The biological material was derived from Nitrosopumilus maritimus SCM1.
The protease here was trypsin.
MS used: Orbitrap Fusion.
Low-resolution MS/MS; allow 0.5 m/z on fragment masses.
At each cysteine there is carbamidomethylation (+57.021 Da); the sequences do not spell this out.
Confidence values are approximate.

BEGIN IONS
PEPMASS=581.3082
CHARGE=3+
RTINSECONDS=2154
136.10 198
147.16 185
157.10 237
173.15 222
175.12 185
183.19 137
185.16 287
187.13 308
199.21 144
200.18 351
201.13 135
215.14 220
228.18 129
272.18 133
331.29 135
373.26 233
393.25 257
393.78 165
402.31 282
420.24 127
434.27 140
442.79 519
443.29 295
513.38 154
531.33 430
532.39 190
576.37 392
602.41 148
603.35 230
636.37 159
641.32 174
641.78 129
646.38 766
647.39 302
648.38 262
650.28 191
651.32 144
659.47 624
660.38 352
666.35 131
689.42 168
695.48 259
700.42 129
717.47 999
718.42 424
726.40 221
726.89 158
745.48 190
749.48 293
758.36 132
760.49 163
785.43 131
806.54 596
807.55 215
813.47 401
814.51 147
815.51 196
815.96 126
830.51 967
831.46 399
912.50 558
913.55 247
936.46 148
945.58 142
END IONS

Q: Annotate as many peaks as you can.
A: 175.12 y1, 402.31 y3, 531.33 y4, 646.38 y5, 717.47 y6, 830.51 y7, 666.35 b6, 813.47 b7, 912.50 b8, 272.18 y2-NH3, 700.42 y6-NH3, 513.38 b9^2 or y4-H2O, 532.39 y4 M+1, 647.39 y5 M+1, 718.42 y6 M+1, 814.51 b7 M+1, 831.46 y7 M+1, 913.55 b8 M+1

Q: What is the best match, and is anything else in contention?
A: GPIFHNFVLADEINR (0.99)